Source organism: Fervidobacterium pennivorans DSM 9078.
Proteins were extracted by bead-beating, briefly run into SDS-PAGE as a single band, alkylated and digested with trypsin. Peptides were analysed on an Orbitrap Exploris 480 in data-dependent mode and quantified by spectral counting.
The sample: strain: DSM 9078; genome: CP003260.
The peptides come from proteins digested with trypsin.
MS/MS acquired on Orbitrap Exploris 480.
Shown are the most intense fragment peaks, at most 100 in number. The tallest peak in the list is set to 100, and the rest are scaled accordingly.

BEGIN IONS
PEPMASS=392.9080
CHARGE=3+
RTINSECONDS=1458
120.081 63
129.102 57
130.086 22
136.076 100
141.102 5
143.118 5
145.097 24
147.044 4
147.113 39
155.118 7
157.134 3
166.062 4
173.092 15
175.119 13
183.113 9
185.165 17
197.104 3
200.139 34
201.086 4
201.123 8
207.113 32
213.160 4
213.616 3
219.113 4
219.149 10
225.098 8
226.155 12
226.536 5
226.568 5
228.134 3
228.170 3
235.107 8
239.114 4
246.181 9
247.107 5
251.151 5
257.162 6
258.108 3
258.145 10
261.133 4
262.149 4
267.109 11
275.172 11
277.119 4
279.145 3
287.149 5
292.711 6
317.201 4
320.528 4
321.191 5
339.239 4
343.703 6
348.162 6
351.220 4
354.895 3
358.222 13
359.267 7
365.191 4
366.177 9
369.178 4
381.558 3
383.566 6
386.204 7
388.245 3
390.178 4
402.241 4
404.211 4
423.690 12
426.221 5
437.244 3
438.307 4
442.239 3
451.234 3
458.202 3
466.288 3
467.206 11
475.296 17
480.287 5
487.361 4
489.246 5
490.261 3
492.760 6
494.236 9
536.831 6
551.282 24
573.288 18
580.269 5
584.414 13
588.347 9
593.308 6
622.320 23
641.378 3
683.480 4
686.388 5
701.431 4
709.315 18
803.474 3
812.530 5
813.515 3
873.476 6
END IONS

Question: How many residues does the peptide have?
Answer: It has 10 residues.

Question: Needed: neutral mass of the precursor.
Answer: 1175.702 Da, the result of (m/z minus 1.00728) times 3.

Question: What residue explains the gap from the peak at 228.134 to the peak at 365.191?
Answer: The peaks are 137.057 apart, matching histidine (H) with residue mass 137.059.

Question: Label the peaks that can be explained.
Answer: 129.102 is y1-H2O, 130.086 is y1-NH3, 147.113 is y1, 200.139 is a2, 228.134 is b2, 228.170 is y2-H2O, 246.181 is y2, 292.711 is y5^2+, 317.201 is y8^3+, 354.895 is y9^3+, 359.267 is y3, 365.191 is b3, 466.288 is y8-H2O^2+, 475.296 is y8^2+, 487.361 is y4, 494.236 is b4, 584.414 is y5, 593.308 is b5, 683.480 is y6, 812.530 is y7

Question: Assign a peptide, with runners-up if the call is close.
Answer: NIHEVPKLVK
Confidence: 99%